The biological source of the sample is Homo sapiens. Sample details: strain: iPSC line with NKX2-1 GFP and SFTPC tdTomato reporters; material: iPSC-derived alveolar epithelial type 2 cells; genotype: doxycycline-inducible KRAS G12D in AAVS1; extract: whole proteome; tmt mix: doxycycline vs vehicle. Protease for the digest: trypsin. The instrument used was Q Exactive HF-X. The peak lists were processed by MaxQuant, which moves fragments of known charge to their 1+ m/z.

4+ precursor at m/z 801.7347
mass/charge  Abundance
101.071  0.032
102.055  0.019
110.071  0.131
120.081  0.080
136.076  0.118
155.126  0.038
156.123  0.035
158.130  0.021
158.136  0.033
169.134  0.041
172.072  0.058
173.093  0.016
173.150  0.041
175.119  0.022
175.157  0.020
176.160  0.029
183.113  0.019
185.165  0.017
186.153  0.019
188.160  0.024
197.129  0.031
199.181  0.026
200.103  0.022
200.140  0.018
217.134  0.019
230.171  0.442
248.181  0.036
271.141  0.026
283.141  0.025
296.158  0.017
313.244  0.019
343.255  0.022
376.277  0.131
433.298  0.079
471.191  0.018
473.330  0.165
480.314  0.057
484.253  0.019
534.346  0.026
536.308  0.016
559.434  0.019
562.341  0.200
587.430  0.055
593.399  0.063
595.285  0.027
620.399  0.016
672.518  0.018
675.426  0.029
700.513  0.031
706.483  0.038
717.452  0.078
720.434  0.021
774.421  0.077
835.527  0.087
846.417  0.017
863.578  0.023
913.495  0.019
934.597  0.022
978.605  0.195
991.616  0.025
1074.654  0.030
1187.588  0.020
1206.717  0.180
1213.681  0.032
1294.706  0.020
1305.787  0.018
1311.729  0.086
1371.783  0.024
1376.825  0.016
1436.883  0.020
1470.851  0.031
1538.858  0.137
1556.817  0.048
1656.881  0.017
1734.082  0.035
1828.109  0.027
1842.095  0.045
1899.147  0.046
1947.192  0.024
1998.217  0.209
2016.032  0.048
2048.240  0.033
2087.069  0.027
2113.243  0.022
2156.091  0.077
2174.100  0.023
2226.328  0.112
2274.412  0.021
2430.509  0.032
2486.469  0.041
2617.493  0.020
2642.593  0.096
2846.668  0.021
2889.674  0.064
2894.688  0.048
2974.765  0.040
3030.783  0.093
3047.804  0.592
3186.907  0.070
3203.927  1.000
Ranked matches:
* [+229.1629]-K[+229.1629]LYDIDVAK[+229.1629]VNTLIRPDGEK[+229.1629] - near certain
Molecular formula: C134[13C]16H251N31[15N]4O40
Backbone bonds with an ion: 16 of 19
Order not shown by the fragments: P16-D17, G18-E19
Peak assignments: {"immonium E": 102.055, "immonium Y": 136.076, "intact tag": 230.171, "y1": 376.277, "a1": 559.434, "y3": 562.341, "b1": 587.430, "a2": 672.518, "b2": 700.513, "y5": 774.421, "b3": 863.578, "y6-NH3": 913.495, "b4": 978.605, "b5-NH3": 1074.654, "b6": 1206.717, "b7": 1305.787, "y10": 1371.783, "b8": 1376.825, "y11": 1470.851, "b9": 1734.082, "y12": 1828.109, "y13": 1899.147, "b11": 1947.192, "y14": 1998.217, "b12": 2048.240, "y15": 2113.243, "y16": 2226.328, "b14": 2274.412, "b15": 2430.509, "y19": 2617.493, "b17": 2642.593, "parent": 3203.927}